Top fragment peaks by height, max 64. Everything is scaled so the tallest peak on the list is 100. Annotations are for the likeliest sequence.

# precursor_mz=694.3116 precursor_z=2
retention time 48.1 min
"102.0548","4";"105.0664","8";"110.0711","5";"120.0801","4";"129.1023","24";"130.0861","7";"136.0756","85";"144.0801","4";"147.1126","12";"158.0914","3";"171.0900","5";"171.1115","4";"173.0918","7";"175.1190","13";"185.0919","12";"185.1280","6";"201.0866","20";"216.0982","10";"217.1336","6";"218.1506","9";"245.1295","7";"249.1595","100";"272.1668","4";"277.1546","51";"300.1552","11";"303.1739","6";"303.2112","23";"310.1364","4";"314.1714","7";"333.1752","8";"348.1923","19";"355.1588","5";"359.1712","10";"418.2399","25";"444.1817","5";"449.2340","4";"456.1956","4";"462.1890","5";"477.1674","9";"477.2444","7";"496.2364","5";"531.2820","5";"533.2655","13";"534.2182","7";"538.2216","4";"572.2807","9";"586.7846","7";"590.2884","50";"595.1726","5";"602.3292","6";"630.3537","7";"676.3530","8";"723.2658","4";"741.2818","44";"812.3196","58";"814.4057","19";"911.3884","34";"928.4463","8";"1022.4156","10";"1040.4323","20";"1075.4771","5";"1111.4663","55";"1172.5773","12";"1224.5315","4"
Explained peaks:
102.0548 imm(E)
129.1023 y1-18
130.0861 y1-17
136.0756 imm(Y)
147.1126 y1
171.1115 internal VA
173.0918 internal AE-28
185.1280 internal LA
201.0866 internal AE
249.1595 a2
277.1546 b2
300.1552 internal AEV
303.2112 y2
314.1714 internal LAE
348.1923 b3
418.2399 y3
444.1817 internal GDDR
456.1956 y8^2
533.2655 y4
572.2807 y5-18
590.2884 y5
723.2658 y6-18
741.2818 y6
812.3196 y7
911.3884 y8
1022.4156 y9-18
1040.4323 y9
1111.4663 y10
Leading candidate: YLAEVAC[+47.9847]GDDRK
Confidence: 90%
Modifications: trioxidation on C7; Calculated monoisotopic mass: 1386.6085 Da; Error: +0.1 ppm; Share of listed intensity explained: 74%; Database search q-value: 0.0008; Protein's organism: Mus musculus; Observed mass: 1386.609 Da; Residues the ladder does not order: Y1-L2

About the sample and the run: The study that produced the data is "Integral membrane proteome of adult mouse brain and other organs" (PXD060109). The biological material was derived from Mus musculus. Experimental condition: genotype: wild type; material: forebrain; extract: integral membrane fraction (carbonate-extracted); time: adult. Cleavage enzyme: trypsin.